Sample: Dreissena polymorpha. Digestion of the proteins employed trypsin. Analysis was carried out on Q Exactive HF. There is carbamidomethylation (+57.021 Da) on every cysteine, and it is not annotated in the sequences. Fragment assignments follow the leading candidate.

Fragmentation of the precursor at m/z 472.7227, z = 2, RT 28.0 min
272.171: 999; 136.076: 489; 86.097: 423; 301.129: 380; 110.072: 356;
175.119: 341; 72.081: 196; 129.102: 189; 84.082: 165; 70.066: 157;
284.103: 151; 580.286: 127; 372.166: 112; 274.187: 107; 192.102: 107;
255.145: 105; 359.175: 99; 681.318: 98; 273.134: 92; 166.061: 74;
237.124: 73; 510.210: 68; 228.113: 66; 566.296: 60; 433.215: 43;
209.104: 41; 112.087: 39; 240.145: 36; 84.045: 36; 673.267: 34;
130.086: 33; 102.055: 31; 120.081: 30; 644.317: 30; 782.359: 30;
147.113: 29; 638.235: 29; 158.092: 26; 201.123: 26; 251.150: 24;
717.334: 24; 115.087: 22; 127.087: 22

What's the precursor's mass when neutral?
943.431 Da, i.e. (m/z − 1.00728) × 2.

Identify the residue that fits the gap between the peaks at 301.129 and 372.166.
Gap: 71.037 | Match: alanine (A) | Residue mass: 71.037

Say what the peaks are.
P immonium 70.066, H immonium 110.072, R-NH3 immonium 112.087, Y immonium 136.076, y_1-NH3 158.092, y_1 175.119, int. HA 209.104, y_2-NH3 255.145, y_2 272.171, a_2 273.134, b_2 301.129, b_3 372.166, int. HAWD 510.210, y_5 644.317, b_5 673.267

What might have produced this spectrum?
1. YHAWDPR	85%
2. something else	15%